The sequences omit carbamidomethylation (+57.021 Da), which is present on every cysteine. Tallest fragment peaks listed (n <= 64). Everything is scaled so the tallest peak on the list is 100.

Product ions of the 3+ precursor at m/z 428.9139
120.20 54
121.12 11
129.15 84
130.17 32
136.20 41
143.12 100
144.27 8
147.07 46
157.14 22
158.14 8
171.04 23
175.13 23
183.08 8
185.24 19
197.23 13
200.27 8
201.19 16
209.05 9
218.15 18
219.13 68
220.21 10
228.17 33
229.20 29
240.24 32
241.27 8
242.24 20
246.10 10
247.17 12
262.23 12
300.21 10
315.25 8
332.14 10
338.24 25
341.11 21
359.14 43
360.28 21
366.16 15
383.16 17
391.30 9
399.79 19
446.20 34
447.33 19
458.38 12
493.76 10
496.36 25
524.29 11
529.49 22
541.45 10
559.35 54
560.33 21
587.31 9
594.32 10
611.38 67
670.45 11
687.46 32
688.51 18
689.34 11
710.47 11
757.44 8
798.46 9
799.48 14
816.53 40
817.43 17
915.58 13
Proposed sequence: GGIAAVEKLNNAK (confidence 99%)
Modified residues: none
Calculated monoisotopic mass: 1283.7197 Da
Mass error: +0.1 ppm
Matched intensity: 35%
Cleavages seen: 10 of 12
Order taken from the database: G1-I3
Marked peaks: 129.15 (y1-H2O), 147.07 (y1), 201.19 (y2-NH3), 218.15 (y2), 228.17 (b3), 315.25 (y3-NH3), 332.14 (y3), 446.20 (y4), 458.38 (y8++), 493.76 (y9++), 529.49 (y10++), 559.35 (y5), 560.33 (y5 isotope), 670.45 (y6-NH3), 687.46 (y6), 688.51 (y6 isotope), 799.48 (y7-NH3), 816.53 (y7), 817.43 (y7 isotope), 915.58 (y8)

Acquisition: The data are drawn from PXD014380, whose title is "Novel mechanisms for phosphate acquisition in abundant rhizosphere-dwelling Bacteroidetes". Sample: Flavobacterium sp. 316. Experimental condition: strain: DSM2064 (UW101); treatment: phosphate deplete; dose: 50 µM KH2PO4; medium: Minimal A medium with glucose. Proteolytic enzyme: trypsin. Data acquired on Orbitrap Fusion ETD. Fragment m/z values are accurate only to about 0.5.